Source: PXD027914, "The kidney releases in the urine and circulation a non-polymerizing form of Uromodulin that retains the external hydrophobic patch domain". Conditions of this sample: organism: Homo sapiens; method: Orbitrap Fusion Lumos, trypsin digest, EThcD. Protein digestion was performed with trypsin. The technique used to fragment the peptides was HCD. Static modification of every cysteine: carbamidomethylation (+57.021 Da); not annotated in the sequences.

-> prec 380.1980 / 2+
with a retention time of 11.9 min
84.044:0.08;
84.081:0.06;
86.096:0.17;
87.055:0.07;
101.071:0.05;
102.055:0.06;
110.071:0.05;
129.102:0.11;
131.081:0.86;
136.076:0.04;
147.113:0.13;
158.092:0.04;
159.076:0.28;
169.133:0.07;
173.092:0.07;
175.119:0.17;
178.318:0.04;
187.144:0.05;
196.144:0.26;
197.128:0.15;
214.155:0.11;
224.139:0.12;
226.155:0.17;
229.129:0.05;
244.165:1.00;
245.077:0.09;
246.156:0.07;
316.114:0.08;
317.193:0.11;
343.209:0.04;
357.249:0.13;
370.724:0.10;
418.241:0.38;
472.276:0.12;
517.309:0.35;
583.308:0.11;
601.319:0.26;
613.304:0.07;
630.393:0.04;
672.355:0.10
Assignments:
* 147.113 = y1 +K
* 244.165 = y2 +P
* 357.249 = y3 +L
* 472.276 = y4 +D
* 601.319 = y5 +E
* 672.355 = y6 +A
* 159.076 = b2 +SA
* 129.102 = y1-18
* 226.155 = y2-18
* 583.308 = y5-18
* 131.081 = a2
* 245.077 = internal ED
* 316.114 = internal AED
* 84.044 = E-18 immonium
* 84.081 = K-17 immonium
* 86.096 = L/I immonium
* 102.055 = E immonium
ID: SAEDLPK (99%)
Chemical formula: C32H54N8O13
Theoretical neutral mass: 758.3810 Da
Backbone bonds with an ion: 6 of 6
Order taken from the database: none